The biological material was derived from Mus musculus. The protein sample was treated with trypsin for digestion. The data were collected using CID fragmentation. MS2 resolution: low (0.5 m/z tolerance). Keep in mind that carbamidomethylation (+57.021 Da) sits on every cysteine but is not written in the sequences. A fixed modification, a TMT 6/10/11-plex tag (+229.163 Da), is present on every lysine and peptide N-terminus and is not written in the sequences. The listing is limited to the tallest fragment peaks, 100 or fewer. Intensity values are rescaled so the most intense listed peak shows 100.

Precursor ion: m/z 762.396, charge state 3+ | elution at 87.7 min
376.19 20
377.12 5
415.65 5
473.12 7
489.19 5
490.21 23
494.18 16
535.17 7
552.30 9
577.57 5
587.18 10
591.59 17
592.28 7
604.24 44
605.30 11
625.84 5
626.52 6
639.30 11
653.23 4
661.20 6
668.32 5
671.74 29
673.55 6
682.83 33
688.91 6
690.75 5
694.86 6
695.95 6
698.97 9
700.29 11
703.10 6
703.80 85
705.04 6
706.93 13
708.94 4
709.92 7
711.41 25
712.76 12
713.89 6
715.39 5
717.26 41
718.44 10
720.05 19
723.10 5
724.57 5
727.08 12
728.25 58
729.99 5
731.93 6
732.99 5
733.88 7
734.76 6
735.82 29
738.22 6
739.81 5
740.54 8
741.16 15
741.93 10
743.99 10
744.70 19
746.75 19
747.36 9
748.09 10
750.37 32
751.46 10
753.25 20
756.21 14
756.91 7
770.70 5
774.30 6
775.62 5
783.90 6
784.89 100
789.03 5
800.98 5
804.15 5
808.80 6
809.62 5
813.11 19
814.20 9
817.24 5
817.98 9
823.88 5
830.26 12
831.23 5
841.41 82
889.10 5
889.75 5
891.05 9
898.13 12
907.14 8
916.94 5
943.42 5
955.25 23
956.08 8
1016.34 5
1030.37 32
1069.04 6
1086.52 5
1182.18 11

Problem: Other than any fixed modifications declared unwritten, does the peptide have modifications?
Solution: Yes; oxidation on M6.

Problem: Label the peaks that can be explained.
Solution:
- 376.19: y1
- 490.21: y2
- 604.24: y3
- 717.26: y4
- 830.26: y5
- 943.42: y6
- 552.30: y7^2
- 823.88: y12^2
- 639.30: b3
- 591.59: b8^2
- 671.74: b9^2
- 728.25: b10^2
- 784.89: b11^2
- 841.41: b12^2
- 955.25: b14^2
- 587.18: y3-NH3
- 700.29: y4-NH3
- 377.12: y1+i
- 605.30: y3+i
- 718.44: y4+i
- 831.23: y5+i

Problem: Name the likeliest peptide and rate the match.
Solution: {"MDYPEM(ox)GICIIINNK": "90%", "M(ox)DYPEMGICIIINNK": "5%"}

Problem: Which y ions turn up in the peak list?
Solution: y1, y2, y3, y4, y5, y6, y7 and y12.

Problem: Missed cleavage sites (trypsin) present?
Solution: There are none.

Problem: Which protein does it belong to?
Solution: Caspase-3 (Casp3, P70677), residues 39 to 53.

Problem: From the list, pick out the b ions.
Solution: b3, b8, b9, b10, b11, b12 and b14.